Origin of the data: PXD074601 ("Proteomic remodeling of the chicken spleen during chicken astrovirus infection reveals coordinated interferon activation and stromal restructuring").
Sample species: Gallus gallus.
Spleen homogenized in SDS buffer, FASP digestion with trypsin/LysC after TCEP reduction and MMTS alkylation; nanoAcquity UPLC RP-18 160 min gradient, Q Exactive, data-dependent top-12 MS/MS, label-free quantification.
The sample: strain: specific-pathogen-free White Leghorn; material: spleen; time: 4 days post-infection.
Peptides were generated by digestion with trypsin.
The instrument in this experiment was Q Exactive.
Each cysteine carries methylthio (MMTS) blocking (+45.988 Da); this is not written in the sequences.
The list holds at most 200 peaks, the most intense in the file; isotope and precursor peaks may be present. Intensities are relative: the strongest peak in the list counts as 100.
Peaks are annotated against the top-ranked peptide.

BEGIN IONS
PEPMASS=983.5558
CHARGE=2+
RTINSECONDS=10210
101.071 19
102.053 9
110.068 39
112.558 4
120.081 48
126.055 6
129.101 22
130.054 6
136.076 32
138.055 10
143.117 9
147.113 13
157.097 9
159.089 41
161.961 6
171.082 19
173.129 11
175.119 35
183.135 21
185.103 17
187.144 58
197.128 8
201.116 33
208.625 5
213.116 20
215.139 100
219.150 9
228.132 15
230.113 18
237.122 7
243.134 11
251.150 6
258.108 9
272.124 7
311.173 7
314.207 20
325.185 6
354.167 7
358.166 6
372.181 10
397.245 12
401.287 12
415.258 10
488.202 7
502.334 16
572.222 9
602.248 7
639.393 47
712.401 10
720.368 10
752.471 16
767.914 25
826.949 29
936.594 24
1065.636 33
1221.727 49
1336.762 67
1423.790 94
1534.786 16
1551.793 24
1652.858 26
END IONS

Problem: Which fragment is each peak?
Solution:
101.071 imm(Q)
129.101 internal GV-28
157.097 internal GV
175.119 y1
187.144 a2
197.128 b2-18
215.139 b2
230.113 internal TQ
251.150 internal IH
272.124 internal N[+0.9840]GV
314.207 b3
397.245 b4-18
401.287 y3
415.258 b4
502.334 y4
639.393 y5
712.401 y13^2+
752.471 y6
767.914 y14-17^2+
826.949 y15^2+
936.594 y8
1065.636 y9
1221.727 y11
1336.762 y12
1423.790 y13

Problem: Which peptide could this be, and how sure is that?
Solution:
#1 TLVTQSN[+0.9840]GVEALIHTILR - 0.99

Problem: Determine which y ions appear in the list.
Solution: y1, y3, y4, y5, y6, y8, y9, y11, y12, y13 and y15.

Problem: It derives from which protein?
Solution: Junction plakoglobin (JUP, A0A8V0ZIZ1), residues 428 to 445.